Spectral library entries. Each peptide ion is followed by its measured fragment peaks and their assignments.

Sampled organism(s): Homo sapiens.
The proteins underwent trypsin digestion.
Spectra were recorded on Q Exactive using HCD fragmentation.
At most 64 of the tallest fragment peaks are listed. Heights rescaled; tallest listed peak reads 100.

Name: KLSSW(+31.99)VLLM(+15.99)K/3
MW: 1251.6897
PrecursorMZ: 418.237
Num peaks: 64
104.0531 8 M immonium
120.0808 9
129.1021 37 y1-18
130.0861 7 y1-17
136.0755 8
141.1020 5
146.0598 23
147.1126 16 y1
148.0390 8
156.1017 3
169.1333 3
174.0548 36
175.1189 7
180.1017 13
183.1127 7
185.1647 4
191.0812 4
197.1284 4
199.1803 5
201.1230 100
202.0497 7
212.1392 4
213.1596 3
227.1178 3
227.1751 5
229.1181 14
230.1498 15 y2-64
242.1861 8 b2
255.1127 4
260.1966 26
261.1266 8
274.1872 5
276.1369 5 y2-18
294.1478 30 y2
329.2180 4 b3
330.1114 4
343.2337 14 y3-64
348.1220 16
375.1295 3 int SSW(+31.99)-18
375.2234 6
387.2709 14
393.1398 8 int SSW(+31.99)
407.2315 36 y3
415.2659 5
416.2490 5 b4
433.2113 5
433.2763 36
456.3173 27 y4-64
459.2919 6
461.2059 4
476.2709 20
492.2083 4 int SSW(+31.99)V
500.3548 8
520.3156 36 y4
555.3856 6 y5-64
588.3137 3
589.3006 7
606.3242 8 a5
607.3107 57
616.3080 8 b5-18
619.3841 6 y5
634.3182 27 b5
705.3918 8 a6
733.3864 14 b6
Assignment confidence: 0.90